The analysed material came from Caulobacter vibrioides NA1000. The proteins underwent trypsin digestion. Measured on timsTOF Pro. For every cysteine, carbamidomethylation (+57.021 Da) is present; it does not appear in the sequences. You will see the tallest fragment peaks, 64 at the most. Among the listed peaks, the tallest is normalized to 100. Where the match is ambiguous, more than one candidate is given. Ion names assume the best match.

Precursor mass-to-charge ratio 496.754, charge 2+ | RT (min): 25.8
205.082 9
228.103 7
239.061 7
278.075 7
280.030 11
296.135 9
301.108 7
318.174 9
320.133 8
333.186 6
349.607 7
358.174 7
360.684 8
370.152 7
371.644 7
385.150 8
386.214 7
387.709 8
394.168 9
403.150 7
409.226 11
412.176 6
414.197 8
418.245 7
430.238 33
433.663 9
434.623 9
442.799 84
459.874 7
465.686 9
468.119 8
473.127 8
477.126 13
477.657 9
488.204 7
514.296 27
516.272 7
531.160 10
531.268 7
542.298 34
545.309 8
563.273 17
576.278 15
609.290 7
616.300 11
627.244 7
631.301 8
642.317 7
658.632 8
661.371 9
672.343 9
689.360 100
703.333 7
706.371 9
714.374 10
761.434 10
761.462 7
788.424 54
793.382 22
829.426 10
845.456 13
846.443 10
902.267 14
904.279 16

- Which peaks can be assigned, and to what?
  y2 at 205.082, b5 at 542.298, b6 at 689.360, b7 at 788.424, b8 at 845.456, b4-NH3 at 412.176, b6-NH3 at 672.343, a5 at 514.296, a6 at 661.371, internal-DGQI at 414.197

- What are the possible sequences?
  KDGQIFVGE [good, 95%]

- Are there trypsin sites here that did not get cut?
  1 left uncut: after K1.

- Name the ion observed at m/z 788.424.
  mz=788.424; ion=b7; description=the first 7 residues (KDGQIFV), charge 1+

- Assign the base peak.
  The peak at m/z 689.360 is b6: the first 6 residues (KDGQIF), charge 1+.